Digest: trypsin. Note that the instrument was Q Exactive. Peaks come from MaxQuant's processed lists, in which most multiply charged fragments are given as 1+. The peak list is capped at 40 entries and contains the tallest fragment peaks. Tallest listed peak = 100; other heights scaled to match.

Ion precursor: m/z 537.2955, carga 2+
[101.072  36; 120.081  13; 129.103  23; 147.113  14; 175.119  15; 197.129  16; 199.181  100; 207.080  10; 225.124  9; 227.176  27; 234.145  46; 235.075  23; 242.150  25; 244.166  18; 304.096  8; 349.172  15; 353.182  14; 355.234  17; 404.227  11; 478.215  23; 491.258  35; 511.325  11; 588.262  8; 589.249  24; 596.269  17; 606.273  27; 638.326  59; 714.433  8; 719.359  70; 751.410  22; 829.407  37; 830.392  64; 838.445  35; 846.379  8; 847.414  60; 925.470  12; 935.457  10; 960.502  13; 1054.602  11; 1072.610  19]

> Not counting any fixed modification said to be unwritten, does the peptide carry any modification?
No, nothing to report.

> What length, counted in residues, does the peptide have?
9 amino acid residues.

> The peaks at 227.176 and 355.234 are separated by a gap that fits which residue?
The gap is 128.058, which matches glutamine (Q), residue mass 128.059.

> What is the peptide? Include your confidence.
LLQLQEDSK (99%)

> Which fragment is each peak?
a2 (199.181), y6 (719.359), y7-NH3 (830.392), y7 (847.414), y2 (234.145), y7-H2O (829.407), Q immonium (101.072), b2 (227.176), y5 (606.273), internal-LQ (242.150), y5-NH3 (589.249), y1-H2O (129.103), y4 (478.215), b3 (355.234), y3 (349.172), y1 (147.113), y8 (960.502), y5-H2O (588.262)

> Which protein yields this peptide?
Ubiquitin carboxyl-terminal hydrolase, putative (Tb11.01.4060, Q382V7), residues 278 to 286.

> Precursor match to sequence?
Taking 537.2955 as the calculated m/z, the error equals 0.0 ppm.

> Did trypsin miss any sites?
The peptide contains none.